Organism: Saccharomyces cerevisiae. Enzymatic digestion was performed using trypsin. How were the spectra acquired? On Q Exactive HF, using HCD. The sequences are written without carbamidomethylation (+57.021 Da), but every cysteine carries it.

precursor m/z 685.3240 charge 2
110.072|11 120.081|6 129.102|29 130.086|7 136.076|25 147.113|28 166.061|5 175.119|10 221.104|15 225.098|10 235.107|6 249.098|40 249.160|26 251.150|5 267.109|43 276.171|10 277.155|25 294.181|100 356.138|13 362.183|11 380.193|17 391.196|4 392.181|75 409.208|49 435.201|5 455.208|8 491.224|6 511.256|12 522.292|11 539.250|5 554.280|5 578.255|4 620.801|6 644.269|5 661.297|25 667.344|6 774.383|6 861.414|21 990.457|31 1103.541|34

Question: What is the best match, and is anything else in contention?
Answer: EHLESLPEMER
Chance of being right: 0.99

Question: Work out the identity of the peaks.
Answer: 175.119 = y(1); 435.201 = y(3); 661.297 = y(5); 774.383 = y(6); 861.414 = y(7); 990.457 = y(8); 1103.541 = y(9); 620.801 = y(10)++; 267.109 = b(2); 380.193 = b(3); 644.269 = y(5)-NH3; 249.098 = b(2)-H2O; 362.183 = b(3)-H2O; 491.224 = b(4)-H2O; 578.255 = b(5)-H2O; 110.072 = H immonium

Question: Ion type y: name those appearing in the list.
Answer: y1, y3, y5, y6, y7, y8, y9 and y10.

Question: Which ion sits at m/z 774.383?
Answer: The peak at m/z 774.383 is y(6): the last 6 residues (LPEMER), charge 1+.

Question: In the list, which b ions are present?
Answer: b2 and b3.